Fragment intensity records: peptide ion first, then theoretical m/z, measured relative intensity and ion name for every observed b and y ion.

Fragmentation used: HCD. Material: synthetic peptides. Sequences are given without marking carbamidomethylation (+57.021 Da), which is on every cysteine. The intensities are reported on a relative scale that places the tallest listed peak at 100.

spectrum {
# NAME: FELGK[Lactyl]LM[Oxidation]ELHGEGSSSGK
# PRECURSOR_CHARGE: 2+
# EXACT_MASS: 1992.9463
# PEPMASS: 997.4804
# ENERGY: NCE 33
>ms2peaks
708.316=100 y8;
277.118=87 b2;
845.375=82 y9;
522.252=47 y6;
958.459=36 y10;
1087.501=35 y11;
1234.537=33 y12;
291.166=32 y3;
1347.621=30 y13;
204.134=27 y2;
859.425=24 y16++;
390.202=22 b3;
802.883=19 y15++;
378.198=18 y4;
651.294=15 y7;
465.230=13 y5;
147.113=12 y1;
1604.758=12 y15;
774.372=10 y14++;
647.340=10 b5;
447.224=9 b4;
760.424=8 b6;
1286.645=8 b10;
674.314=8 y13++;
1472.709=6 b12;
1717.843=5 y16;
1547.737=5 y14;
1149.586=5 b9;
923.946=4 y17++
}

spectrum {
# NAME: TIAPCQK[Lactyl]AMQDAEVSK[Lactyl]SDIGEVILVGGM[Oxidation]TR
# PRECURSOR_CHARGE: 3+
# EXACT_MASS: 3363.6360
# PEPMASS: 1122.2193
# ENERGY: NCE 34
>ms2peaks
537.245=100 y5;
749.397=44 y7;
1147.614=43 y11;
636.313=41 y6;
862.482=35 y8;
175.119=31 y1;
215.139=25 b2;
286.176=16 b3;
1462.757=16 y14;
480.223=16 y4;
1090.593=16 y10;
961.550=13 y9;
1375.725=12 y13;
1260.698=10 y12;
212.105=9 y3++;
276.167=8 y2;
383.229=5 b4
}

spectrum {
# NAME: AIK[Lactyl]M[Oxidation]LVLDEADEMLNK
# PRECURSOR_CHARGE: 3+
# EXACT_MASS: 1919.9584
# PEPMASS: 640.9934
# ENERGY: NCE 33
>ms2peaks
645.364=100 b5;
532.280=89 b4;
1064.456=59 y9;
744.432=57 b6;
749.350=57 y6;
261.156=56 y2;
820.387=54 y7;
1177.541=40 y10;
385.245=38 b3;
374.240=33 y3;
505.280=32 y4;
949.430=31 y8;
634.323=29 y5;
266.644=15 b4++;
147.113=12 y1;
372.720=10 b6++;
972.543=8 b8;
857.516=8 b7;
185.128=5 b2;
323.186=3 b5++;
486.775=2 b8++;
1101.586=2 b9;
1172.623=1 b10;
1416.693=1 b12
}

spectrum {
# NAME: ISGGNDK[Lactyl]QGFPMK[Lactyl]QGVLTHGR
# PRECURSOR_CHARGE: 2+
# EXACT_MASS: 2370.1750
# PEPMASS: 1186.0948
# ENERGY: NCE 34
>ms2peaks
1295.689=100 y11;
1499.779=41 y13;
470.247=19 y4;
739.421=17 y7;
232.140=16 y2;
867.480=15 y8;
583.331=14 y5;
369.199=14 y3;
1442.757=12 y12;
1627.837=12 y14;
1067.596=12 y9;
175.119=7 y1;
544.236=6 b6;
429.209=5 b5;
1198.636=5 y10;
682.399=4 y6;
648.348=4 y11++;
744.352=4 b7;
1827.953=4 y15;
872.411=3 b8
}

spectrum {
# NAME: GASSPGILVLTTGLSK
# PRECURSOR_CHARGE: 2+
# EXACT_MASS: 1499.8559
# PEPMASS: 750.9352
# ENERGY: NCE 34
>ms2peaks
931.582=100 y9;
1198.741=85 y12;
719.430=75 y7;
818.498=67 y8;
606.346=49 y6;
1101.688=34 y11;
129.066=33 b2;
505.298=25 y5;
234.145=23 y2;
216.098=20 b3;
599.874=19 y12++;
404.250=18 y4;
147.113=17 y1;
1044.666=15 y10;
347.229=9 y3;
1285.773=5 y13;
570.288=4 b7;
303.130=3 b4;
457.204=3 b6
}

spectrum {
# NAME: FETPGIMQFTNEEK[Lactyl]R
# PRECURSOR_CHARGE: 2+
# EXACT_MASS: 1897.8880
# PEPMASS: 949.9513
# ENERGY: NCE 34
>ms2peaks
1254.578=100 y9;
1123.538=57 y8;
995.479=54 y7;
1521.737=44 y12;
761.372=44 y12++;
848.411=40 y6;
175.119=37 y1;
277.118=31 b2;
1424.684=25 y11;
747.363=15 y5;
375.235=15 y2;
1367.662=13 y10;
504.278=10 y3;
378.166=10 b3;
1622.784=7 y13;
811.896=6 y13++;
633.320=4 y4;
532.240=3 b5
}

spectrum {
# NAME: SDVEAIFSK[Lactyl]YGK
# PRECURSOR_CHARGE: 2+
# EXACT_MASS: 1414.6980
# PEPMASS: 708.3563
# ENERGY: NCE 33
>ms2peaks
801.414=100 y6;
985.535=64 y8;
654.346=52 y5;
914.498=51 y7;
367.198=45 y3;
1114.578=41 y9;
302.135=34 b3;
203.066=33 b2;
502.214=29 b5;
204.134=25 y2;
567.314=25 y4;
431.177=20 b4;
147.113=11 y1;
1213.646=5 y10;
615.298=4 b6;
401.211=2 y6++
}

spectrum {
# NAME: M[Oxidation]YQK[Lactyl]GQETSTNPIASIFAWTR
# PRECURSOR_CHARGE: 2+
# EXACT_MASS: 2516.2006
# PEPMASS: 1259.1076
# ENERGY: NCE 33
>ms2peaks
1161.641=100 y10;
439.165=76 b3;
680.352=60 y5;
880.468=60 y7;
951.505=57 y8;
175.119=53 y1;
533.283=39 y4;
1275.684=37 y11;
311.106=36 b2;
1463.764=36 y13;
1878.934=35 y17;
276.167=34 y2;
1564.812=33 y14;
1376.732=28 y12;
462.246=28 y3;
1693.854=26 y15;
639.281=19 b4;
793.436=16 y6;
1064.589=11 y9
}

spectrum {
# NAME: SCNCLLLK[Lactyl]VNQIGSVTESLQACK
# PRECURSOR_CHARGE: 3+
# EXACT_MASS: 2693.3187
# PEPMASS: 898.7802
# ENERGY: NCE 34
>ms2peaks
1179.567=100 y11;
147.113=52 y1;
1274.623=37 b10;
936.445=11 y8;
378.181=10 y3;
468.726=6 y8++
}

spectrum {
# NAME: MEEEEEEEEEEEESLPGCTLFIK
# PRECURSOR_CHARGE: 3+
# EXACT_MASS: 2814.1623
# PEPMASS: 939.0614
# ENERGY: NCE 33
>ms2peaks
935.502=100 y8;
468.255=26 y8++;
147.113=16 y1;
261.090=12 b2;
1164.389=12 b9;
1035.346=9 b8;
777.261=9 b6;
519.176=9 b4;
1135.618=8 y10;
648.218=8 b5;
407.265=8 y3;
781.428=7 y6;
1293.431=7 b10;
838.449=7 y7;
390.133=7 b3;
1048.586=7 y9;
906.303=6 b7;
520.349=5 y4;
621.397=5 y5;
260.197=5 y2
}

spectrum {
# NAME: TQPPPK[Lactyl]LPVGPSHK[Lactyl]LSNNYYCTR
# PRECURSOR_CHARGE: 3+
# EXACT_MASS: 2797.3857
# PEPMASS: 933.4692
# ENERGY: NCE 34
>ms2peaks
230.114=100 b2;
175.119=53 y1;
276.167=12 y2;
884.907=10 y14++;
990.410=7 y7
}

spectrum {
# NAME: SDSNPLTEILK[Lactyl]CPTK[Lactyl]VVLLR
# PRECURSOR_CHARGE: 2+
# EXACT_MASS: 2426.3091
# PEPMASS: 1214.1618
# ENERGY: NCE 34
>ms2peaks
997.640=100 y8;
175.119=20 y1;
500.355=18 y4;
401.287=16 y3;
844.368=15 b8;
957.452=14 b9;
599.424=13 y5;
501.194=11 b5;
404.141=10 b4;
288.203=9 y2;
715.326=9 b7;
203.066=9 b2;
614.278=8 b6;
799.540=6 y6;
1070.536=5 b10;
900.588=4 y7;
1270.652=3 b11;
290.098=3 b3;
1113.132=2 y18++
}

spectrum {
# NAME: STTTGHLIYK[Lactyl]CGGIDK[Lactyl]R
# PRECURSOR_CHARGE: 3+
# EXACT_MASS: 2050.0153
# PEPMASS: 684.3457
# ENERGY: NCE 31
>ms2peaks
717.389=100 y6;
375.235=89 y2;
811.431=40 b8;
490.262=37 y3;
660.367=37 y5;
698.347=33 b7;
175.119=24 y1;
974.494=24 b9;
189.087=20 b2;
1174.610=17 b10;
603.346=17 y4;
585.263=15 b6;
448.204=8 b5;
330.687=6 y5++;
359.198=4 y6++;
830.927=4 y13++;
302.177=4 y4++;
539.271=2 y8++;
349.677=2 b7++;
587.809=2 b10++;
724.846=2 b13++;
877.420=1 y7;
1077.536=1 y8;
290.135=1 b3;
667.824=1 b11++;
293.135=1 b6++;
838.901=1 b15++;
1391.662=1 b12
}

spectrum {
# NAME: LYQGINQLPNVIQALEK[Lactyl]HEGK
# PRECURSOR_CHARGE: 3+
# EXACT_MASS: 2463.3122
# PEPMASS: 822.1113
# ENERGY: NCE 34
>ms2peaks
1534.822=100 y13;
983.516=61 y8;
1224.658=60 y10;
1111.574=58 y9;
767.915=54 y13++;
470.236=39 y4;
799.394=38 y6;
912.479=38 y7;
670.352=36 y5;
277.155=27 b2;
147.113=20 y1;
462.235=19 b4;
824.457=15 y14++;
405.213=15 b3;
817.420=14 b7;
333.177=13 y3;
930.504=11 b8;
1323.727=11 y11;
204.134=9 y2;
1240.668=8 b11;
1437.770=7 y12;
575.319=7 b5;
1647.906=7 y14;
662.367=6 y11++;
612.833=5 y10++;
1066.579=5 b18++;
1141.600=5 b10;
719.388=4 y12++;
556.291=4 y9++
}